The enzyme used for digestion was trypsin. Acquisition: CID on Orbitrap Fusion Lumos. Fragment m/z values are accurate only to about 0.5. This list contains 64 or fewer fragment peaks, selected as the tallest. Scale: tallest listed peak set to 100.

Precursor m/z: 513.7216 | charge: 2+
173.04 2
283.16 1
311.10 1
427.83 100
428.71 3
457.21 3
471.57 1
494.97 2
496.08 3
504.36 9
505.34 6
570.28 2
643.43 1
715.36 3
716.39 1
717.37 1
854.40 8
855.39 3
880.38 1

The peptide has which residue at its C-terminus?
Residue: lysine (K).

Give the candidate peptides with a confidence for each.
GDPNWFM[Dioxidation]K
Confidence: strong, 90%
Also possible: none close

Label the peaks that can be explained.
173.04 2 unassigned
283.16 1 unassigned
311.10 1 unassigned
427.83 100 y6++
428.71 3 unassigned
457.21 3 y3+
471.57 1 unassigned
494.97 2 unassigned
496.08 3 unassigned
504.36 9 p-H2O++
505.34 6 unassigned
570.28 2 b5+
643.43 1 unassigned
715.36 3 unassigned
716.39 1 unassigned
717.37 1 b6+
854.40 8 y6+
855.39 3 y6+ isotope
880.38 1 b7+